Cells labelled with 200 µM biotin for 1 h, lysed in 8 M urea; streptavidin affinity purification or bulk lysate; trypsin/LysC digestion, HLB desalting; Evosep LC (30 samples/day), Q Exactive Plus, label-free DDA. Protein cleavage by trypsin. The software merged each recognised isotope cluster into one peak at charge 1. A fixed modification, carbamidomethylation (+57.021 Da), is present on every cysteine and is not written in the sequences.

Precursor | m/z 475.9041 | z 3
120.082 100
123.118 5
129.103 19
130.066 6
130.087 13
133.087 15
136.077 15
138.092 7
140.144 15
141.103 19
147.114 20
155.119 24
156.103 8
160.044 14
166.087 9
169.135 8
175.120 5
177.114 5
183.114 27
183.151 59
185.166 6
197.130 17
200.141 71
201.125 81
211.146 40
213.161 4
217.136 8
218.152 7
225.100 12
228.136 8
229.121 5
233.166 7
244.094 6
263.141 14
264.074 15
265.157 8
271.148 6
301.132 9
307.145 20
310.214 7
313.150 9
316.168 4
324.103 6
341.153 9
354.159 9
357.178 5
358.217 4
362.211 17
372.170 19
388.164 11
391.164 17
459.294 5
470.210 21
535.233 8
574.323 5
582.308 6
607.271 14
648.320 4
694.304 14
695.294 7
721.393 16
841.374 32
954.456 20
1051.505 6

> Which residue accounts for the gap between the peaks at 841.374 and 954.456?
gap=113.082; residue=leucine or isoleucine (L/I); residue mass=113.084

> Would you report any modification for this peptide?
No, there is none to report.

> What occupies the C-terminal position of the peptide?
Lysine, symbol K.

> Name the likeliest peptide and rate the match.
{"NLFPLFSHYCK": 0.99}

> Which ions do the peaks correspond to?
120.08 (imm(F)) | 129.10 (y1-H2O) | 130.09 (y1-NH3) | 136.08 (imm(Y)) | 147.11 (y1) | 200.14 (a2) | 228.14 (b2) | 307.15 (y2) | 354.16 (internal FSH-H2O) | 358.22 (internal LFP) | 372.17 (internal FSH) | 388.16 (internal SHY) | 470.21 (y3) | 535.23 (internal FSHY) | 582.31 (internal PLFSH) | 607.27 (y4) | 694.30 (y5) | 841.37 (y6) | 954.46 (y7) | 1051.51 (y8)